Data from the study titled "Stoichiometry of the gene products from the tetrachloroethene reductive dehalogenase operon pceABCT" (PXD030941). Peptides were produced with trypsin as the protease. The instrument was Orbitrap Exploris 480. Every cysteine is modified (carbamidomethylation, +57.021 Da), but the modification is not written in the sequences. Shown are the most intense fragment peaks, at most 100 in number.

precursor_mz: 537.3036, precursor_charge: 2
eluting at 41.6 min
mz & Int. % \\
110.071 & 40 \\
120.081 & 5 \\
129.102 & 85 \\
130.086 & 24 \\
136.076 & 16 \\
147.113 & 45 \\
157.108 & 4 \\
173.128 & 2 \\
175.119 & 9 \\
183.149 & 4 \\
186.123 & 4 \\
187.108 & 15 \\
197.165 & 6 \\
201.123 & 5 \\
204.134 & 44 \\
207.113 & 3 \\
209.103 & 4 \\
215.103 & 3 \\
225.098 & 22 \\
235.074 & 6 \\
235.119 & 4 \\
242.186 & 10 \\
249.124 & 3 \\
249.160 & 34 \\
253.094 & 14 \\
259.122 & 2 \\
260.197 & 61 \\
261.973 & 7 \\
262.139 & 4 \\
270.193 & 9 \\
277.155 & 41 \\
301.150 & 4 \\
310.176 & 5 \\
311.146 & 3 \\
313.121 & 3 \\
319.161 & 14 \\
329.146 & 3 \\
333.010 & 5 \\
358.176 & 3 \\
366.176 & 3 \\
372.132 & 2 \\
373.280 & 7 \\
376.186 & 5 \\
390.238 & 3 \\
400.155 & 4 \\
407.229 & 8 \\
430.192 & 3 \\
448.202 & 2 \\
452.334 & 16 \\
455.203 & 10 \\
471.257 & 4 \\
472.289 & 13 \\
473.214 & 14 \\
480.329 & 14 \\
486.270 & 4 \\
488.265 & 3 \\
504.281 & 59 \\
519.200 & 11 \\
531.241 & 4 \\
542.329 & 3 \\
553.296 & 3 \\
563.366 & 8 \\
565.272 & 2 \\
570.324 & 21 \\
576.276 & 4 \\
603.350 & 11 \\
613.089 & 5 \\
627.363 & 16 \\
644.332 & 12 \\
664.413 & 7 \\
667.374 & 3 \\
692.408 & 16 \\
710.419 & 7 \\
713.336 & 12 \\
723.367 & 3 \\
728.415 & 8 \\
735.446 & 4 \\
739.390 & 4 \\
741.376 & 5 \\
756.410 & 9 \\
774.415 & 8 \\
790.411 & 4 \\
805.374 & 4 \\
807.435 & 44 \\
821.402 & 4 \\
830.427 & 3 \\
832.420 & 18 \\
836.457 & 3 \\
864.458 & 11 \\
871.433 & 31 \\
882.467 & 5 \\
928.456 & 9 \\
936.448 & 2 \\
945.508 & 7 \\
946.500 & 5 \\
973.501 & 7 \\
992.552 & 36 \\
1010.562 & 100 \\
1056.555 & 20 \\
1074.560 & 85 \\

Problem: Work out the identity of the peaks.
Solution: y1-H2O (129.10) | y4 (504.28) | y1 (147.11) | b5-NH3++ (277.16) | y1-NH3 (130.09) | b5 (570.32) | y7 (832.42) | imm. Y (136.08) | y5 (603.35) | b2 (242.19) | y3 (407.23) | y8 (945.51) | y2 (310.18) | b4 (471.26) | y4-H2O (486.27) | b6 (667.37) | internal PPY (358.18) | internal NDV (329.15) | b5-NH3 (553.30) | a5 (542.33)

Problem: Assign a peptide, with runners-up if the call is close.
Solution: KINDVPPYK
P(correct): 99%

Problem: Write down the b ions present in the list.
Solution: b2, b4, b5 and b6.